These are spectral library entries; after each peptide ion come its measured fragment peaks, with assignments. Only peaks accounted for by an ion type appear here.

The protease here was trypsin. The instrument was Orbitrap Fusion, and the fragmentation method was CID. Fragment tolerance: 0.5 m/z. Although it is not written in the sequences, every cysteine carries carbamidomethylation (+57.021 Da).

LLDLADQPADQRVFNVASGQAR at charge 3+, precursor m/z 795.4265
342.2 = 26% [b3]
431.4 = 12% [y4]
455.4 = 17% [b4]
518.3 = 18% [y5]
526.3 = 31% [b5]
589.3 = 37% [y6]
590.4 = 18% [y6 iso1]
641.4 = 11% [b6]
724.6 = 41% [y13 2+]
759.9 = 12% [y14 2+]
769.5 = 44% [b7]
808.7 = 100% [y15 2+]
872.8 = 60% [y16 2+]
930.3 = 95% [y17 2+]
949.4 = 19% [y9]
965.6 = 55% [y18 2+]
1022.3 = 27% [y19 2+]
1048.6 = 10% [y10]
1080.0 = 79% [y20 2+]
Assignment confidence: firm